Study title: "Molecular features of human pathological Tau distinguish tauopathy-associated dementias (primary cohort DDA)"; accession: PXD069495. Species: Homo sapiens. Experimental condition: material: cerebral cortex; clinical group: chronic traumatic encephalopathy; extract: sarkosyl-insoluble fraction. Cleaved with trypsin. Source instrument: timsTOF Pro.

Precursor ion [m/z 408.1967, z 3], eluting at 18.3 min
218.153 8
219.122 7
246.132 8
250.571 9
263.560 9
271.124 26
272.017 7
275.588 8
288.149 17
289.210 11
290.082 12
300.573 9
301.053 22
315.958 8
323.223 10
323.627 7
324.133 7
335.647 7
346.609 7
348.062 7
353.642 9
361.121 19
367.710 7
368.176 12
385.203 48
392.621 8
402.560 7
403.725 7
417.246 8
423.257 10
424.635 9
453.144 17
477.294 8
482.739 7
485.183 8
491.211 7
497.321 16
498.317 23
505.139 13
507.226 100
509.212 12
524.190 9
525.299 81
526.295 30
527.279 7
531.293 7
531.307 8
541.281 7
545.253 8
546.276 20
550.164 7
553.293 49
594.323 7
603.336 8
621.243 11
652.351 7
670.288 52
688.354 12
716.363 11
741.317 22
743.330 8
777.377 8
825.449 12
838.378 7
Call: MRPPAYC(pam)DAK
Confidence in the match: almost certain, 99%
Close rivals: none close
Modified residues: propionamide on C7; Intensity explained: 52%; Source protein: Annexin A6 (ANXA6, P08133); Residues: 90-99; Organism: Homo sapiens; Measured neutral mass: 1221.568 Da; Specificity: one end was not made by the enzyme; Order taken from the database: C7-D8, A9-K10
Ions assigned: 218.153: y2, 507.226: y4, 670.288: y5, 335.647: y5^2, 741.317: y6, 838.378: y7, 546.276: y9^2, 288.149: b2, 385.203: b3, 553.293: b5, 716.363: b6, 271.124: b2-17, 368.176: b3-17, 525.299: a5, 361.121: C(pam)DA internal, 453.144: YC(pam)D internal